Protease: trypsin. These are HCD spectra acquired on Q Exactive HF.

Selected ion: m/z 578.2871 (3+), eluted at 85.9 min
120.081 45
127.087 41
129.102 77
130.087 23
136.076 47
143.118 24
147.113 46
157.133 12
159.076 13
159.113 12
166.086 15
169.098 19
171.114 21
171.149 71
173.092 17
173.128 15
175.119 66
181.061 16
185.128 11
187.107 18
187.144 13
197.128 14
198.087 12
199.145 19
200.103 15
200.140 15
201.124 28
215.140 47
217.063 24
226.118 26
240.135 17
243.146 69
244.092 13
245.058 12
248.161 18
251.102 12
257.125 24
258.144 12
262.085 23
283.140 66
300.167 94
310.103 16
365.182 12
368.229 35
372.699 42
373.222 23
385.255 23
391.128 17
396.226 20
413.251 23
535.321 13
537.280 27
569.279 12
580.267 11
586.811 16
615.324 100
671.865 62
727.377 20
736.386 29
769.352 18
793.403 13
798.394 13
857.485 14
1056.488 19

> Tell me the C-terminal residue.
Arginine, R.

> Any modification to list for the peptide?
Yes, it has oxidation on M1.

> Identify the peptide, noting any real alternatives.
M(ox)NELGVTIDEFHRR, very high

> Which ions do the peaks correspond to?
120.081 F immonium; 175.119 y(1); 198.087 b(2)-CH4SO; 240.135 GVT-H2O internal; 245.058 b(2)-NH3; 258.144 GVT internal; 262.085 b(2); 372.699 y(5)^2; 391.128 b(3); 537.280 y(8)^2; 586.811 y(9)^2; 615.324 y(10)^2; 671.865 y(11)^2; 736.386 y(12)^2; 793.403 y(13)^2

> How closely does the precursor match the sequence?
Taking 578.2860 as the calculated m/z, the error equals +1.9 ppm.

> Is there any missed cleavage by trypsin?
The number of missed sites is 1: after R13.

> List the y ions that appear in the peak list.
y1, y5, y8, y9, y10, y11, y12 and y13.